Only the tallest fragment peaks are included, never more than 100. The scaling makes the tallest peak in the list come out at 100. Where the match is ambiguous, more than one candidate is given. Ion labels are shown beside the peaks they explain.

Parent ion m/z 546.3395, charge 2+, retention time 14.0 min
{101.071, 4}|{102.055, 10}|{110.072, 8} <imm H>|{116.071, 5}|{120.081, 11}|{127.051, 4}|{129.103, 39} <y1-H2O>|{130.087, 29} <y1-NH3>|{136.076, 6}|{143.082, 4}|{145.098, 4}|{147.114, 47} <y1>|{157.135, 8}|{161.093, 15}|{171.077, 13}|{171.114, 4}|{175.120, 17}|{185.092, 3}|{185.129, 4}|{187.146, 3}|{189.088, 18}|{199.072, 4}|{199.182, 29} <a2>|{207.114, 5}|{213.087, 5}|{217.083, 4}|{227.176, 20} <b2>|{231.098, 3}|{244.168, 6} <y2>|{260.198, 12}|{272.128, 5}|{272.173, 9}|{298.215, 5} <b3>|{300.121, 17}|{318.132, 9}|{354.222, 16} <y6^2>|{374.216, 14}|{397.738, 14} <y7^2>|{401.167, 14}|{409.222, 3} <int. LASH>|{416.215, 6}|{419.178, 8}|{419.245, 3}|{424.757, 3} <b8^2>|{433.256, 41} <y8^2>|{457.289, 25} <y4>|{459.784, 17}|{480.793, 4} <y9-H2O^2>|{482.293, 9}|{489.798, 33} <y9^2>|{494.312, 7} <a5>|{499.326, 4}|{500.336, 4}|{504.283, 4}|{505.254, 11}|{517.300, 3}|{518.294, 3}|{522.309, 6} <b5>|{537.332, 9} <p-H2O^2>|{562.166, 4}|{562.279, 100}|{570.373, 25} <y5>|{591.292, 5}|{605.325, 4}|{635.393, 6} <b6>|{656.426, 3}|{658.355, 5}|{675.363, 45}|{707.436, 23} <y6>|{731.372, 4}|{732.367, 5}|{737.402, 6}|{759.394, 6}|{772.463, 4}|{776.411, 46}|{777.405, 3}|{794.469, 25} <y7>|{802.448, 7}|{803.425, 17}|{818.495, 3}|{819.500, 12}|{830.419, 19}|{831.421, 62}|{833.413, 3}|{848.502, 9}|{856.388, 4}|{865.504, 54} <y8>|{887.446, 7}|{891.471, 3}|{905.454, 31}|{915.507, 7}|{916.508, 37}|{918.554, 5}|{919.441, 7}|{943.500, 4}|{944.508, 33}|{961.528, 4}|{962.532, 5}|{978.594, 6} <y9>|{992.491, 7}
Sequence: ILASHLGRPK (prob. 99%)
Chemical formula: C49H86N16O12 | Monoisotopic mass: 1090.6611 Da | Precursor mass error: +3.1 ppm | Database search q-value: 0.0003 | Protein: Phosphoglycerate kinase (pgk, A0A1M6C497) | Protein positions: 55-64 | Peptide ends: one end was not made by the enzyme | Residues the ladder does not order: G7-R8

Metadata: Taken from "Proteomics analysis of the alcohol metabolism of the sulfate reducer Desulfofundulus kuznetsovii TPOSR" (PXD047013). In terms of species, the sample is from Desulfofundulus sp. TPOSR. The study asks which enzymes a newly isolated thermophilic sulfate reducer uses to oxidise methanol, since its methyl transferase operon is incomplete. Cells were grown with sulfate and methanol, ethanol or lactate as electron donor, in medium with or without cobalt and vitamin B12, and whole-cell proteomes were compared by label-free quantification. Experimental condition: strain: TPOSR (DSM 110707); genome: GCF_011393055.1; material: cells; treatment: lactate (20 mM) as electron donor; time: mid-exponential phase. The peptides result from digestion with trypsin. Spectra from Orbitrap Exploris 480, fragmentation method HCD.